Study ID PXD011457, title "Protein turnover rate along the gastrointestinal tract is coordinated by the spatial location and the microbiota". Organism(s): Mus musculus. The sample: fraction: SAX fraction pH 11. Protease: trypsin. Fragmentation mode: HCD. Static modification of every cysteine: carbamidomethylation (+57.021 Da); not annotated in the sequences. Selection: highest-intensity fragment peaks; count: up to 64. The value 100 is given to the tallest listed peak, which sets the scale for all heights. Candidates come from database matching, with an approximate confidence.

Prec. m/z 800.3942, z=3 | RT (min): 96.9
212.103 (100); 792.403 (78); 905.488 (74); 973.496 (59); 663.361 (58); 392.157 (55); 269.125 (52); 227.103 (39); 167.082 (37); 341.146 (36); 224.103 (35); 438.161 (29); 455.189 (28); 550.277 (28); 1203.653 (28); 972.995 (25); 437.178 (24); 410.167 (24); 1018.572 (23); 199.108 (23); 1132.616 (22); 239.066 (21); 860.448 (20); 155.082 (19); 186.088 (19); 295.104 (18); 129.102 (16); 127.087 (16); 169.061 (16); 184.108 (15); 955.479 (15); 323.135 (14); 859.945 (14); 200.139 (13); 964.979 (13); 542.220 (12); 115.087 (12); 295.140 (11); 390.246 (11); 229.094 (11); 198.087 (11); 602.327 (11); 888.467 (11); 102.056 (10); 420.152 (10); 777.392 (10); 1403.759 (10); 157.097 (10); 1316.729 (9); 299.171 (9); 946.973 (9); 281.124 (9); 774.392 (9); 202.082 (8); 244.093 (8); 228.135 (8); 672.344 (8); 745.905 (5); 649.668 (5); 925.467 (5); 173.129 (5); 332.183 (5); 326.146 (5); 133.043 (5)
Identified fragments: 102.056: a1 | 127.087: GP-CO internal | 129.102: y1-H2O | 133.043: Imm-C(cam) | 155.082: GP internal | 169.061: b2-H2O | 184.108: PN-CO internal | 186.088: AN internal | 199.108: PE-CO internal | 200.139: NI-CO internal | 202.082: NS internal | 212.103: PN internal | 227.103: PE internal | 228.135: NI internal | 229.094: NN internal | 244.093: b3 | 269.125: GPN internal | 299.171: LAN internal | 323.135: b4-H2O | 326.146: GGPN internal | 332.183: y5++ | 341.146: b4 | 390.246: y3 | 437.178: b5-H2O | 438.161: b5-NH3 | 455.189: b5 | 542.220: PENNS internal | 550.277: y4 | 602.327: y10++ | 663.361: y5 | 745.905: y13++ | 774.392: y6-H2O | 792.403: y6 | 859.945: y15++ | 860.448: y15++ isotope | 888.467: y7-NH3 | 905.488: y7 | 972.995: y17++ | 1018.572: y8 | 1132.616: y9 | 1203.653: y10 | 1316.729: y11 | 1403.759: y12
Match: EGGPNPENNSSLANILELCRSK, 99%
Modifications: only the fixed ones; Formula: C98H163N31O37S; Theoretical neutral mass: 2398.1547 Da; Precursor error: +2.5 ppm; Intensity explained: 72%; Source protein: Translational activator of cytochrome c oxidase 1 (Taco1, Q8K0Z7); Residues: 91-112; Species: Mus musculus; Measured neutral mass: 2398.161 Da